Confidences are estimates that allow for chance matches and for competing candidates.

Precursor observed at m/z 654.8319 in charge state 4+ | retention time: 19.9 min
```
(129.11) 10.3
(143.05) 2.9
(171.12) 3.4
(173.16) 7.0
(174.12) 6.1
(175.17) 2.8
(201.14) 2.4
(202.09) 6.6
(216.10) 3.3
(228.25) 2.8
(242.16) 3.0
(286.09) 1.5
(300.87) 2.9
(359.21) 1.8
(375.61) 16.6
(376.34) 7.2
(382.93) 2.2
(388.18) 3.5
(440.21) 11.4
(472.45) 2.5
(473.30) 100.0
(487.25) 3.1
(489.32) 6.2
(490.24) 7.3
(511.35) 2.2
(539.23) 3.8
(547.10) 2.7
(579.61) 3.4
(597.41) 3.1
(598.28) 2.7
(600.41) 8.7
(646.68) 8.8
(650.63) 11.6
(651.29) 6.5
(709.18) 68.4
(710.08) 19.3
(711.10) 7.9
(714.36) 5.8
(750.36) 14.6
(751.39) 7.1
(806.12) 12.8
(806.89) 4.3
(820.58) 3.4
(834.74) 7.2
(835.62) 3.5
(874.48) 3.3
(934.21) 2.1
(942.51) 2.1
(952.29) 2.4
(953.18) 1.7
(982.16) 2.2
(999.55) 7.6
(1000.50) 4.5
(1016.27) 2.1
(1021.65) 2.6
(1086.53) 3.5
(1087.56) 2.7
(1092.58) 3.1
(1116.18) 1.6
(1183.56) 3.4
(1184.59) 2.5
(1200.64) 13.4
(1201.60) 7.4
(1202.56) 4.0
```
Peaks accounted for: 490.24: y4, 750.36: y6 +PY, 375.61: y6++, 440.21: y7++ +K, 489.32: y8++ +V, 1092.58: y9 +D, 709.18: y12++ +PRA, 473.30: y12+++, 1016.27: y17++, 806.12: y21+++, 202.09: b2 +NS, 388.18: b4 +GE, 487.25: b5 +V, 714.36: b7 +VQ, 1200.64: b11, 820.58: b15++, 934.21: b17++ +VK, 242.16: b3-NH3, 1183.56: b11-NH3, 650.63: precursor-H2O++++, 751.39: y6 isotope, 1184.59: b11-NH3 isotope, 1201.60: b11 isotope
Peptide matches:
- NSGEVVQQKDDPRADVKPYDVTR: 99%
Modified residues: none
Formula: C110H178N34O40
Explained intensity: 64%
From protein: Supervillin (Svil, Q8K4L3)
Protein positions: 1648-1670
Observed mass: 2615.298 Da
Order not fixed by the main ion series: N1-S2, G3-E4, Q8-D11, P12-A14, P18-Y19, D20-R23

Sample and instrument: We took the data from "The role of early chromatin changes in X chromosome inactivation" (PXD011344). Species of origin: Mus musculus. Sample conditions: strain: TX1072 female embryonic stem cell line or derived clone; material: embryonic stem cell nuclear extract; extract: anti-FLAG immunoprecipitation, on-bead digest. The peptides come from proteins digested with trypsin. Spectra were acquired by HCD fragmentation; the instrument was Orbitrap Fusion. Expect fragment mass errors of up to 0.5 m/z.